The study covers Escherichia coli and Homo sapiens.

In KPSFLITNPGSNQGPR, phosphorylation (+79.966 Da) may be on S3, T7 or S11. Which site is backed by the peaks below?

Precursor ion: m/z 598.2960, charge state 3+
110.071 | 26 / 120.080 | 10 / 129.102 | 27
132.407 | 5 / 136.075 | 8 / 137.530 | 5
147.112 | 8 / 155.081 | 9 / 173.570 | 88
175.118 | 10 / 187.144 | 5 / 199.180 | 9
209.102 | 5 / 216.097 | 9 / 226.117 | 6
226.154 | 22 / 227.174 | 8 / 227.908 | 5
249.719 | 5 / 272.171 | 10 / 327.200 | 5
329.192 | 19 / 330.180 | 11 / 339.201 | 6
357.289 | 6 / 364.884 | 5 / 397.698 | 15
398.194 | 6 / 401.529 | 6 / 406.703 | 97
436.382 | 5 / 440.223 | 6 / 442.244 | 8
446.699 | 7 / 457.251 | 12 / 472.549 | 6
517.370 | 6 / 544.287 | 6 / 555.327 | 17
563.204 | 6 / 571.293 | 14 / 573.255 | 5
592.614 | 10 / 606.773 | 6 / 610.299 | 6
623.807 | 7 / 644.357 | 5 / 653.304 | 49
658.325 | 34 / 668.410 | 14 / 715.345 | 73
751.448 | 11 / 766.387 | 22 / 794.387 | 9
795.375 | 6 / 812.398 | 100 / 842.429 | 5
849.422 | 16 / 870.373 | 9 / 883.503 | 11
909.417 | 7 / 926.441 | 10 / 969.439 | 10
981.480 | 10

Compatible with b5 at 653.304 and b6 at 766.387: S3. Not compatible: T7. Agreement with y8++ at 406.703, y7 at 715.345 and y8 at 812.398 is found for S3 but not for S11. It sits on S3: KPS[Phospho]FLITNPGSNQGPR.

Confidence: near certain
Ions assigned: 812.40: y8, 406.70: y8++, 715.35: y7, 653.30: b5, 658.33: y6, 226.15: b2, 766.39: b6, 329.19: y3, 555.33: b5-H3PO4, 849.42: b7-H2O, 397.70: y8-H2O++, 668.41: b6-H3PO4, 571.29: y5, 457.25: y4, 883.50: b8-H3PO4, 926.44: y9, 272.17: y2, 592.61: prec-NH3+++, 981.48: b8, 120.08: imm F, 175.12: y1, 216.10: int(TN), 155.08: int(PG), 199.18: int(LI-CO), 794.39: y8-H2O, 227.17: int(LI), 442.24: b4-H3PO4, 909.42: y9-NH3, 795.38: y8-NH3, 398.19: y8-NH3++, 440.22: y4-NH3